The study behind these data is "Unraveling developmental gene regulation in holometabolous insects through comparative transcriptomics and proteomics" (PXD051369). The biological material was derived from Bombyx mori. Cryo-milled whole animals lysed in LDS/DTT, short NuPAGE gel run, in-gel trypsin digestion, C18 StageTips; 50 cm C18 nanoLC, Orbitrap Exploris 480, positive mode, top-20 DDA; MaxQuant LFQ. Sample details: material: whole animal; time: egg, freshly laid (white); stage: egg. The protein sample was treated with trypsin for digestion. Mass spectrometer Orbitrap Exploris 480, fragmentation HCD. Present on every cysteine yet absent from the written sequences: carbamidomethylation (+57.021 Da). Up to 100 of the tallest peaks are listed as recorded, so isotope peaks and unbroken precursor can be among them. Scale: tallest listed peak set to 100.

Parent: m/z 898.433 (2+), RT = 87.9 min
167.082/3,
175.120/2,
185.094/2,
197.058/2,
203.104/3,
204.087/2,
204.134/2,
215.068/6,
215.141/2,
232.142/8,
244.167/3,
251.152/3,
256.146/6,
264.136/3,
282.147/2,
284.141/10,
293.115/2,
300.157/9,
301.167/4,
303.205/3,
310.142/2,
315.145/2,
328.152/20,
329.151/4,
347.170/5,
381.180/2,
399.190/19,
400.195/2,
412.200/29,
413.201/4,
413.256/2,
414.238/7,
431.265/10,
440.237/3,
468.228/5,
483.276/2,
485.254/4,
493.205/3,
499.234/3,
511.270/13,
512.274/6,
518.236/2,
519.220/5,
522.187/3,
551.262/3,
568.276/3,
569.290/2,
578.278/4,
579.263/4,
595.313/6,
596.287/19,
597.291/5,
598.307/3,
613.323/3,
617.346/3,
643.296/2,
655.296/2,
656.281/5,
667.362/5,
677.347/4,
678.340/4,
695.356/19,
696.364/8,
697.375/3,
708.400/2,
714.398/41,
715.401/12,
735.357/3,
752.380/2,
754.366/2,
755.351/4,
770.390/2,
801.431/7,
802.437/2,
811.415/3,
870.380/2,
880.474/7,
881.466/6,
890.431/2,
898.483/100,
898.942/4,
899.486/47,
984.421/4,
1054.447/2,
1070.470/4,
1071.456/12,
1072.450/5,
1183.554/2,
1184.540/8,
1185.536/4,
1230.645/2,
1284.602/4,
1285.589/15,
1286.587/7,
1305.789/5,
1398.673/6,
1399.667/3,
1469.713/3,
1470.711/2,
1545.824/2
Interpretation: [Acetyl]-DGLALTLSNDVHGNDGR (65%)
Observed mass: 1794.851 Da
Peak assignments: 328.152 b3+ | 399.190 b4+ | 300.157 a3+ | 232.142 y2+ | 215.068 b2+ | 595.313 b6-H2O+ | 347.170 y3+ | 329.151 internal NDV | 1284.602 y12+ | 1070.470 y10+ | 613.323 b6+ | 175.120 y1+ | 381.180 b4-H2O+ | 1183.554 y11+ | 400.195 b4+ iso1 | 655.296 y6+ | 310.142 b3-H2O+ | 197.058 b2-H2O+ | 708.400 b7-H2O+ | 518.236 y5+ | 754.366 y7+